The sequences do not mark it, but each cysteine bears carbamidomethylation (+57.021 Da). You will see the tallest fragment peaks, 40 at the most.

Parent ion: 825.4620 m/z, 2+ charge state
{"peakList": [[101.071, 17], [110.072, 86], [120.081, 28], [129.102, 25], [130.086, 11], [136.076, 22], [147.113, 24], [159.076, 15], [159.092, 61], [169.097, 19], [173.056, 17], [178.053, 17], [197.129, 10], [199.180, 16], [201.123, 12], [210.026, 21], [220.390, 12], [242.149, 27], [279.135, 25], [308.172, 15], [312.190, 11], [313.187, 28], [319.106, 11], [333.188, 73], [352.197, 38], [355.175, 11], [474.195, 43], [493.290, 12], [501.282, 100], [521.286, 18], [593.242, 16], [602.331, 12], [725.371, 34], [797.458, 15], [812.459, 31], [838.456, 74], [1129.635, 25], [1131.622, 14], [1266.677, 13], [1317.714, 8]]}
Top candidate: AAVAAHGFIPLTPAWK
Confidence in the match: secure
Mods: none | Cleavages seen: 10 of 15 | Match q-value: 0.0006 | Neutral mass: 1648.909 Da | Cleavage: one end was not made by the enzyme
Annotated peaks: 110.072 is immonium H; 120.081 is immonium F; 129.102 is y(1)-H2O; 130.086 is y(1)-NH3; 147.113 is y(1); 159.092 is immonium W; 169.097 is internal PA; 242.149 is b(3); 312.190 is internal PLT; 313.187 is b(4); 333.188 is y(2); 355.175 is internal PAW; 493.290 is a(6); 501.282 is y(4); 521.286 is b(6); 602.331 is y(5); 725.371 is b(8); 812.459 is y(7); 838.456 is b(9); 1129.635 is y(10); 1131.622 is b(12)-H2O; 1266.677 is y(11); 1317.714 is b(14)

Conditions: The digestion used trypsin. Data acquired on Orbitrap Fusion. Peaks come from MaxQuant's processed lists, in which most multiply charged fragments are given as 1+.